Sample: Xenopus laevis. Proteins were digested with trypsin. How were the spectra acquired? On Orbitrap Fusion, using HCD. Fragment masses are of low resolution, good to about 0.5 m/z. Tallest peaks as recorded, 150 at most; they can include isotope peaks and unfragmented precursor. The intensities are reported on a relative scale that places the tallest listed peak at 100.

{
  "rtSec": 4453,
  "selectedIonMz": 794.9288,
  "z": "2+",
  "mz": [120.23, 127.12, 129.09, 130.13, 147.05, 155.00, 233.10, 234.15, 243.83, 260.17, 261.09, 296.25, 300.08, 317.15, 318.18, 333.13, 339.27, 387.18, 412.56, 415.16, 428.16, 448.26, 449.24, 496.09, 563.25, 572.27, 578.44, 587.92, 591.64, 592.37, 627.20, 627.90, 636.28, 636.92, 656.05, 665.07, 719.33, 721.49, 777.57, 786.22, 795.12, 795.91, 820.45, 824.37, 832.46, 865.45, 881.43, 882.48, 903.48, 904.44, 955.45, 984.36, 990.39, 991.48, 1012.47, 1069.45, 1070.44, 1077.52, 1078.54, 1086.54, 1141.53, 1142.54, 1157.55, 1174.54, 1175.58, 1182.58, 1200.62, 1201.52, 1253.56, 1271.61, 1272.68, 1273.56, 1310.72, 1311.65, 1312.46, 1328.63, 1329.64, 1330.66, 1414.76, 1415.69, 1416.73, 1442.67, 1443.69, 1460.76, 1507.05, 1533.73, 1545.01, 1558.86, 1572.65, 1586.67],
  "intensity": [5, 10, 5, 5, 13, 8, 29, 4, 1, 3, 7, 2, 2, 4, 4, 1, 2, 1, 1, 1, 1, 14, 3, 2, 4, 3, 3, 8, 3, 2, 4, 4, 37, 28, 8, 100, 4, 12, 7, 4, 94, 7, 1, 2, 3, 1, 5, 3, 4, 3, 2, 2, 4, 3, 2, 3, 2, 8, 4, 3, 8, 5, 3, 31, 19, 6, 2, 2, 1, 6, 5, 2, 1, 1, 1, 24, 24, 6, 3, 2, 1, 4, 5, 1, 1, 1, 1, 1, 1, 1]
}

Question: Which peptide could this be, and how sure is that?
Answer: FIGPPSSAIRDMGIK - near certain, 99%

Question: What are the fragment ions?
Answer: 129.09 -> y(1)-H2O, 130.13 -> y(1)-NH3, 147.05 -> y(1), 233.10 -> a(2), 260.17 -> y(2), 261.09 -> b(2), 317.15 -> y(3), 318.18 -> b(3), 415.16 -> b(4), 448.26 -> y(4), 449.24 -> y(4) M+1, 563.25 -> y(5), 587.92 -> y(11)++, 636.28 -> y(12)++, 665.07 -> y(13)++, 719.33 -> y(6), 721.49 -> y(14)++, 832.46 -> y(7), 903.48 -> y(8), 904.44 -> y(8) M+1, 990.39 -> y(9), 991.48 -> y(9) M+1, 1077.52 -> y(10), 1078.54 -> y(10) M+1, 1141.53 -> b(11), 1142.54 -> b(11) M+1, 1157.55 -> y(11)-NH3, 1174.54 -> y(11), 1175.58 -> y(11) M+1, 1271.61 -> y(12), 1328.63 -> y(13), 1329.64 -> b(13), 1330.66 -> b(13) M+1, 1414.76 -> a(14), 1442.67 -> b(14)

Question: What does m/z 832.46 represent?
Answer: The peak at m/z 832.46 comes from y(7), that is, the last 7 residues (IRDMGIK), charge 1+.

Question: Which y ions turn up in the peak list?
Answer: y1, y2, y3, y4, y5, y6, y7, y8, y9, y10, y11, y12, y13 and y14.

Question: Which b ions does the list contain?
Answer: b2, b3, b4, b11, b13 and b14.

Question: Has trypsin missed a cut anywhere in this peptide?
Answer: Uncut after R10; total 1.